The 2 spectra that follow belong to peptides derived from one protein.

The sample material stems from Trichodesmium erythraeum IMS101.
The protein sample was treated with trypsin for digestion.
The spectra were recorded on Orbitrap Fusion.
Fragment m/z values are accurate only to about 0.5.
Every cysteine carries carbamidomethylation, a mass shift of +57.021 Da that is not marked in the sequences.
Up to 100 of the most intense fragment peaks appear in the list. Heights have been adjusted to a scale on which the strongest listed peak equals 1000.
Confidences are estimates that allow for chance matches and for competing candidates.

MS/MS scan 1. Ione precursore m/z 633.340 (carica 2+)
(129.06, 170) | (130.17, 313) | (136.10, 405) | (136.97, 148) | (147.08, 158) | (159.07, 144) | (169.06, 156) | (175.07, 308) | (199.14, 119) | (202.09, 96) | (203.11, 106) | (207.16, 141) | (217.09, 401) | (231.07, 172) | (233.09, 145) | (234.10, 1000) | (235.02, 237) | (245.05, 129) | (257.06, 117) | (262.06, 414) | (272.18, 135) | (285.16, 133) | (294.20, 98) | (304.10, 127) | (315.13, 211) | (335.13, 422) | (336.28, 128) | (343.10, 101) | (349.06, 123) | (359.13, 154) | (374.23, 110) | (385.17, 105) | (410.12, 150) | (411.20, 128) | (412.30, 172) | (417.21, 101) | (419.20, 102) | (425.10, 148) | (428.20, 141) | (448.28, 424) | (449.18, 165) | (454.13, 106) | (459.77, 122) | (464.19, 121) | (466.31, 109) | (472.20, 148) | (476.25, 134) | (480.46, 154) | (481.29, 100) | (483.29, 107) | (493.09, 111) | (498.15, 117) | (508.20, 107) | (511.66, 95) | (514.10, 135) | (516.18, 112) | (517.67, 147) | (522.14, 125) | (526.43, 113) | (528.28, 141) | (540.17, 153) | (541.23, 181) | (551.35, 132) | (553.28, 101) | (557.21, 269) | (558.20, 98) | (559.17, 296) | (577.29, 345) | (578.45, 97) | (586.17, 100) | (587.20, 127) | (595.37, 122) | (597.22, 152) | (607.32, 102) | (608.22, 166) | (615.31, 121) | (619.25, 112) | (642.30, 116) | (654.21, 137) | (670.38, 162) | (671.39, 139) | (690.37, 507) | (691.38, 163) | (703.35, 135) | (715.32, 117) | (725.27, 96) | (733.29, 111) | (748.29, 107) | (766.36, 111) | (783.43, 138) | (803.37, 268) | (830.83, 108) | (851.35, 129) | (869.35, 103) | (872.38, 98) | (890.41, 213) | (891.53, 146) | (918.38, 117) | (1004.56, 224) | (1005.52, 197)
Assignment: NFNSLIEISTK
Match probability: 99%
Ion assignments: 234.10 is a2+ | 690.37 is y6+ | 448.28 is y4+ | 335.13 is y3+ | 262.06 is b2+ | 577.29 is y5+ | 803.37 is y7+ | 1004.56 is y9+ | 890.41 is y8+ | 231.07 is y2-NH3+ | 129.06 is y1-H2O+ | 449.18 is y4+ M+1 | 691.38 is y6+ M+1 | 147.08 is y1+ | 359.13 is b3-NH3+ | 891.53 is y8+ M+1 | 245.05 is b2-NH3+ | 578.45 is y5+ M+1

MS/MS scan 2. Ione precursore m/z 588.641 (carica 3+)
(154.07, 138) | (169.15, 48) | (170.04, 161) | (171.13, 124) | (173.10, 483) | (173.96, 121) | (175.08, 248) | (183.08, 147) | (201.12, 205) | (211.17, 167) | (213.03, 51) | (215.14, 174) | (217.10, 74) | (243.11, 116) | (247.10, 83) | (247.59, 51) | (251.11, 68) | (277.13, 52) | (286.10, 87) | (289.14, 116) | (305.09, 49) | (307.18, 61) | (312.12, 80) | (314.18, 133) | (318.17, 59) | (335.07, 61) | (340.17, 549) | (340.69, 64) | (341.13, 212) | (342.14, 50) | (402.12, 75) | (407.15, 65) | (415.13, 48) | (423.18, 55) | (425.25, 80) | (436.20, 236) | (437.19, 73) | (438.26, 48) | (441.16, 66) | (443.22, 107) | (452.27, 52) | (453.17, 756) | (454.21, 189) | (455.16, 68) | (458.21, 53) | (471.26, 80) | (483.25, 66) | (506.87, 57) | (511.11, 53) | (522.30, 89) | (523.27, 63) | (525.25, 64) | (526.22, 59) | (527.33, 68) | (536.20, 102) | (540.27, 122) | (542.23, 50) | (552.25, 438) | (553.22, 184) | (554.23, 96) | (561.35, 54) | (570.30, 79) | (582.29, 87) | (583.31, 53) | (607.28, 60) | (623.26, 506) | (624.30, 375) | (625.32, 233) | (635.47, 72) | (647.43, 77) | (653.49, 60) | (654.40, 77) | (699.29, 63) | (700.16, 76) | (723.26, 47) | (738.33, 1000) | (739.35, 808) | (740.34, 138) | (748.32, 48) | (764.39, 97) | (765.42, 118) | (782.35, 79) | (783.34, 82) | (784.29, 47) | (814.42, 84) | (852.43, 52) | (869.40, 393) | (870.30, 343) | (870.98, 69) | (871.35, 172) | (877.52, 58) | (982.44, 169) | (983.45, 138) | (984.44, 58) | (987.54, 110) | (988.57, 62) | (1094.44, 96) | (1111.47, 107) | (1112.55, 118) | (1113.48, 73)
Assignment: TVLEPLELMDAVFMR
Match probability: 99%
Ion assignments: 738.33 is y6+ | 453.17 is y3+ | 623.26 is y5+ | 173.10 is a2+ | 552.25 is y4+ | 869.40 is y7+ | 175.08 is y1+ | 436.20 is y3-NH3+ | 201.12 is b2+ | 454.21 is y3+ M+1 | 553.22 is y4+ M+1 | 982.44 is y8+ | 183.08 is b2-H2O+ | 314.18 is b3+ | 540.27 is b5+ | 289.14 is y2-NH3+ | 1111.47 is y9+ | 443.22 is b4+ | 764.39 is b7-H2O+ | 1094.44 is y9-NH3+ | 522.30 is b5-H2O+ | 286.10 is a3+ | 425.25 is b4-H2O+ | 312.12 is y5++ | 437.19 is y3-NH3+ M+1 | 653.49 is b6+

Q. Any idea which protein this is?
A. Glutathione synthetase (gshB, Q10X16).

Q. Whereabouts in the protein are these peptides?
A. TVLEPLELMDAVFMR (80-94), NFNSLIEISTK (187-197).

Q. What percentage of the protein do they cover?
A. Coverage = 26/324 residues = 8%.